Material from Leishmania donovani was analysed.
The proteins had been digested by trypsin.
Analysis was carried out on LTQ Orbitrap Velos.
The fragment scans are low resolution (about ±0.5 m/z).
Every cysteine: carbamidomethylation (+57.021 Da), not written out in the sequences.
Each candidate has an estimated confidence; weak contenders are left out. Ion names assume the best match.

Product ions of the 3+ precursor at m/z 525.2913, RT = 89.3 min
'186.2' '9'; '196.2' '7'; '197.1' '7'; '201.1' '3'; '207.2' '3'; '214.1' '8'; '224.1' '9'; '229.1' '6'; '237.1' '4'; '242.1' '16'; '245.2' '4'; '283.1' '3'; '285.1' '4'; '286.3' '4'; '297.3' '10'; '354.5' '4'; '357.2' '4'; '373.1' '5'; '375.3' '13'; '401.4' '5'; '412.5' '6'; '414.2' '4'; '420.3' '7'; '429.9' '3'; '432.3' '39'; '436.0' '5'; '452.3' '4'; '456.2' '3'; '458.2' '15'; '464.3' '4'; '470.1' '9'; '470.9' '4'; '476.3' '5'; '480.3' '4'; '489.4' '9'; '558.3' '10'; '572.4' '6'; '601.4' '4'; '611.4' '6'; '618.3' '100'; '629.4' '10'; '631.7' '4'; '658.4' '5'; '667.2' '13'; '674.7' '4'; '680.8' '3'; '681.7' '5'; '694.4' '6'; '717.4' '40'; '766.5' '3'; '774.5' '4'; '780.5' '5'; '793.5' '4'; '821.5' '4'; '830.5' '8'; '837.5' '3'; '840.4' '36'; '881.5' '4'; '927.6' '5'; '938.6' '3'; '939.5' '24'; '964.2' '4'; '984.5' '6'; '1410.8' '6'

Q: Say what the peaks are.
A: 375.3 y3 +PMK | 432.3 y4 +G | 618.3 y6 +VS | 717.4 y7 +V | 830.5 y8 +L | 927.6 y9 +P | 464.3 y9^2 | 984.5 y10 +G | 667.2 y13^2 +PHN | 242.1 b2 +QL | 476.3 b4 +PH | 357.2 y3-18 | 414.2 y4-18 | 601.4 y6-17 | 224.1 b2-18 | 458.2 b4-18 | 629.4 b6-18 | 938.6 b9-18 | 939.5 b9-17 | 214.1 a2 | 470.1 b9-18^2 or b9-17^2

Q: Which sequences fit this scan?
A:
- QLPHNGPLVVSGPMK (very high)

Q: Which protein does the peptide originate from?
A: 60S ribosomal protein L6 (CGC20_11040, A0A3Q8IAA6), residues 56 to 70.

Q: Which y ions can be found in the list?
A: y3, y4, y6, y7, y8, y9, y10 and y13.

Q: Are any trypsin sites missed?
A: Count: 0.